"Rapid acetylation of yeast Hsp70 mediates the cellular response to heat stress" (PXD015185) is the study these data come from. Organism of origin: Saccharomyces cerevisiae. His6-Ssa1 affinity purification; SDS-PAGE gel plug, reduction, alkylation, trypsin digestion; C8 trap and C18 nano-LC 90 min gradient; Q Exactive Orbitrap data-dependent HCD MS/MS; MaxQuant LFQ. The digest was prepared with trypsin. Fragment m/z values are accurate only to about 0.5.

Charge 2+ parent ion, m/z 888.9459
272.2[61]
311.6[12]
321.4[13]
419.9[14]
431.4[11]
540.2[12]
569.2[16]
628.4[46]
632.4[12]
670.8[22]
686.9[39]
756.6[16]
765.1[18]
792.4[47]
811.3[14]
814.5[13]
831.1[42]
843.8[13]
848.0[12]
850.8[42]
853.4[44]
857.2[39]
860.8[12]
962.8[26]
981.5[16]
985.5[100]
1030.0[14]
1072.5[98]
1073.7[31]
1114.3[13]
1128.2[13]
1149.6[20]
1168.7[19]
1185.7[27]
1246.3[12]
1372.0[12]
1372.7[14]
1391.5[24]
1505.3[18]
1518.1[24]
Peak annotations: y2 +PR 272.2 | y5 +QLD 628.4 | y8 +PM(ox)L 985.5 | y9 +S 1072.5 | y10 +L 1185.7 | b7 792.4 | b10 +PM(ox)L 1149.6 | b12-H2O 1372.7 | y9 13C 1073.7
Suggested sequence: EISDFLSPM(ox)LQLDPR
Est. probability: 90%
Molecular formula: C78H125N19O26S | Error: +0.5 ppm | Matched intensity: 42% | Bond coverage: 5 of 14 | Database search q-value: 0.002 | Protein: Serine/threonine-protein kinase SKY1 (SKY1, Q03656) | Taxon: Saccharomyces cerevisiae